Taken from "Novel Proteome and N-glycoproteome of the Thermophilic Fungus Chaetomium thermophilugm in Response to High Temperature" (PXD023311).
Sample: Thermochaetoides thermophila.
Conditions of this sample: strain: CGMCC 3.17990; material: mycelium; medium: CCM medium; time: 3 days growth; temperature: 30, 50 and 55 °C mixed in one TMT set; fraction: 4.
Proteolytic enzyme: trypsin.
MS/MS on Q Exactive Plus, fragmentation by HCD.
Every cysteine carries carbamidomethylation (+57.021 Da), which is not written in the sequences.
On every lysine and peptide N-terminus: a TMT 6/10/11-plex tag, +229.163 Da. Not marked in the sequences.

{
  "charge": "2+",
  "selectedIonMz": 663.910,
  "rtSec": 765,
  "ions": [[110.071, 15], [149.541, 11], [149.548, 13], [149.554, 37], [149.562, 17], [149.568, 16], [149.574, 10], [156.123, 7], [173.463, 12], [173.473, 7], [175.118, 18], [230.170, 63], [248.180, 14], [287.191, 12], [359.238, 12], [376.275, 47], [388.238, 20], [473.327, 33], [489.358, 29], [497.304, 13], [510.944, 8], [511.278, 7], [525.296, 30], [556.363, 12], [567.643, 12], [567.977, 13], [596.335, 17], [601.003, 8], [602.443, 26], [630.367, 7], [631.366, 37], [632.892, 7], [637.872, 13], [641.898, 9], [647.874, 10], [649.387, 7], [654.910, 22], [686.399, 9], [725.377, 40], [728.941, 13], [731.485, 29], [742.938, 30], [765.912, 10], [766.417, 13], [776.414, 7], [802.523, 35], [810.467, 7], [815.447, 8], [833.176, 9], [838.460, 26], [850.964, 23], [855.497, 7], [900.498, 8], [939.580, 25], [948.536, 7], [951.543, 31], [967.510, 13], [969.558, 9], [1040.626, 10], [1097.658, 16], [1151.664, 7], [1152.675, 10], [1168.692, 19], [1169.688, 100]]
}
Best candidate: GTHAELLK [firm, 99%]
PTMs: only the fixed ones
Neutral mass: 1325.805 Da
Fragment ions: {"376.275": "y1", "489.358": "y2", "602.443": "y3", "731.485": "y4", "802.523": "y5", "939.580": "y6", "1040.626": "y7", "287.191": "b1", "388.238": "b2", "525.296": "b3", "596.335": "b4", "725.377": "b5", "838.460": "b6", "951.543": "b7", "497.304": "a3", "810.467": "a6", "654.910": "parent-H2O²⁺", "110.071": "imm H", "230.170": "cleaved tag"}